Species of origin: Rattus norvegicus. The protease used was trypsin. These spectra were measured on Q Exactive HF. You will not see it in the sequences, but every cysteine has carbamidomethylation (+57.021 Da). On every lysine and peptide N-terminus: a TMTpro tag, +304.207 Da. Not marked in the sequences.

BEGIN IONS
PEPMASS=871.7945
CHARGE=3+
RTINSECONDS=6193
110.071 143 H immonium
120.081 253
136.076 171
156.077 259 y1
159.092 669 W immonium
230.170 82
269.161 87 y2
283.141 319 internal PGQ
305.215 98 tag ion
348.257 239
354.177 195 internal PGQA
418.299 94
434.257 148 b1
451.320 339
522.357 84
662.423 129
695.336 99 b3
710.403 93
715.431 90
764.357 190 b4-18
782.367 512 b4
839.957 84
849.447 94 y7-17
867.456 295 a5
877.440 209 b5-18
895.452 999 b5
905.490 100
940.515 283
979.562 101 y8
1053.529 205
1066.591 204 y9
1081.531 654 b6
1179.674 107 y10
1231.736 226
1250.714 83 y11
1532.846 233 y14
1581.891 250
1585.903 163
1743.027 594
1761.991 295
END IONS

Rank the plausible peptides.
  ETCSLWPGQALSLQVEQLLH | high, 99%

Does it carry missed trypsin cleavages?
The peptide contains none.

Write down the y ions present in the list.
y1, y2, y8, y9, y10, y11 and y14.